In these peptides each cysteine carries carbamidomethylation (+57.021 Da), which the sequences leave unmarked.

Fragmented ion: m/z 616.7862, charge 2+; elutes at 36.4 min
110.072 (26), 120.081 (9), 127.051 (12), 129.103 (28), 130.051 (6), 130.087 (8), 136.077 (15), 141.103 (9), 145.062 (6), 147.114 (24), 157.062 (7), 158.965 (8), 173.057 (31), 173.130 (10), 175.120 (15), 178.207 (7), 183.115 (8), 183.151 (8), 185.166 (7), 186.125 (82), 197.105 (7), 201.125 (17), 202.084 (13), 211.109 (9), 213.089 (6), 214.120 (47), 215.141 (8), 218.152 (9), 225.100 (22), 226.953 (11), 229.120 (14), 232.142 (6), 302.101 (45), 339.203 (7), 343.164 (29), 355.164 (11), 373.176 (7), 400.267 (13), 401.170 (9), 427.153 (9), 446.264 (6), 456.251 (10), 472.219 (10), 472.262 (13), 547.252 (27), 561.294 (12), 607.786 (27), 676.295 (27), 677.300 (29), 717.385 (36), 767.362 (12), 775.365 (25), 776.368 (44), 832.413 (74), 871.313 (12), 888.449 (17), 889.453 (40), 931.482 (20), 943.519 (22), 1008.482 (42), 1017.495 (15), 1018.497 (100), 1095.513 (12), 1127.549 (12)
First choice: GDEVDGVDEVAK (near certain, 99%)
PTMs: none | Molecular formula: C50H81N13O23 | Backbone bonds with an ion: 8 of 11 | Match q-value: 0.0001 | Protein: Poly [ADP-ribose] polymerase 1 (PARP1, P09874) | Protein positions: 210-221 | Protein's organism: Homo sapiens | Measured neutral mass: 1231.558 Da | Order taken from the database: G1-D2, G6-V7, E9-V10
Peaks accounted for:
110.072 26 ?
120.081 9 ?
127.051 12 ?
129.103 28 y1-H2O
130.051 6 ?
130.087 8 y1-NH3
136.077 15 ?
141.103 9 ?
145.062 6 a2
147.114 24 y1
157.062 7 ?
158.965 8 ?
173.057 31 b2
173.130 10 ?
175.120 15 ?
178.207 7 ?
183.115 8 ?
183.151 8 ?
185.166 7 ?
186.125 82 ?
197.105 7 ?
201.125 17 y2-NH3
202.084 13 ?
211.109 9 ?
213.089 6 ?
214.120 47 ?
215.141 8 ?
218.152 9 y2
225.100 22 ?
226.953 11 ?
229.120 14 ?
232.142 6 ?
302.101 45 b3
339.203 7 ?
343.164 29 ?
355.164 11 ?
373.176 7 a4
400.267 13 ?
401.170 9 b4
427.153 9 ?
446.264 6 y4
456.251 10 ?
472.219 10 ?
472.262 13 ?
547.252 27 ?
561.294 12 y5
607.786 27 precursor-H2O++
676.295 27 ?
677.300 29 ?
717.385 36 y7
767.362 12 ?
775.365 25 ?
776.368 44 ?
832.413 74 y8
871.313 12 ?
888.449 17 ?
889.453 40 ?
931.482 20 y9
943.519 22 ?
1008.482 42 ?
1017.495 15 ?
1018.497 100 ?
1095.513 12 ?
1127.549 12 ?

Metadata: Sample from Homo sapiens. The digestion used trypsin. Note that the instrument was Orbitrap Fusion Lumos.